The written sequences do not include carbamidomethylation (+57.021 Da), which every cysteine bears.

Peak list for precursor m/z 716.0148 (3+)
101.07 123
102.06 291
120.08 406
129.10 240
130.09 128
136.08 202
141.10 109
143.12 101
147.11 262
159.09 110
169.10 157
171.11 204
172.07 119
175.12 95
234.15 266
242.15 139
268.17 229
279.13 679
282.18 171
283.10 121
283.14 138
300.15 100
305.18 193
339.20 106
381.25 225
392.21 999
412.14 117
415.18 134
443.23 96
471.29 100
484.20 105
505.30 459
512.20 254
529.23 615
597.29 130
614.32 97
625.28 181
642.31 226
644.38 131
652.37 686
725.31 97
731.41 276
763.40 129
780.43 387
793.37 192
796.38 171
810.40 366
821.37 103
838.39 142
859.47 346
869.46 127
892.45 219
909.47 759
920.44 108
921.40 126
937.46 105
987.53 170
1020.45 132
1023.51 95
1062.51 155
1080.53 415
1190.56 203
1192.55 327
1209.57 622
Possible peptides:
1. LGEDNIN(-17.03)VVEGNEQFISASK, 0.70
Labelled peaks:
392.21	y4
909.47	y8
652.37	y6
1209.57	y11
529.23	b5
505.30	y5
1080.53	y10
120.08	imm. F
780.43	y7
810.40	a8
1192.55	y11-NH3
102.06	imm. E
234.15	y2
147.11	y1
512.20	b5-NH3
129.10	y1-H2O
642.31	b6
892.45	y8-NH3
171.11	b2
305.18	y3
625.28	b6-NH3
838.39	b8
415.18	b4
763.40	y7-NH3
130.09	y1-NH3
101.07	imm. Q
172.07	GN internal
920.44	b9-NH3
937.46	b9
821.37	b8-NH3
143.12	a2
300.15	b3
614.32	a6
1023.51	y9

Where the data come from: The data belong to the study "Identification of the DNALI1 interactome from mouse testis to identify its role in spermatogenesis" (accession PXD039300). This one is from Mus musculus. Sample details: material: testis; genotype: wild type; treatment: anti-DNALI1 immunoprecipitation; extract: anti-DNALI1 immunoprecipitate; method: Orbitrap Fusion HCD DDA. Protein cleavage by trypsin. Fragments with a clear isotope pattern were recalculated as singly charged ions.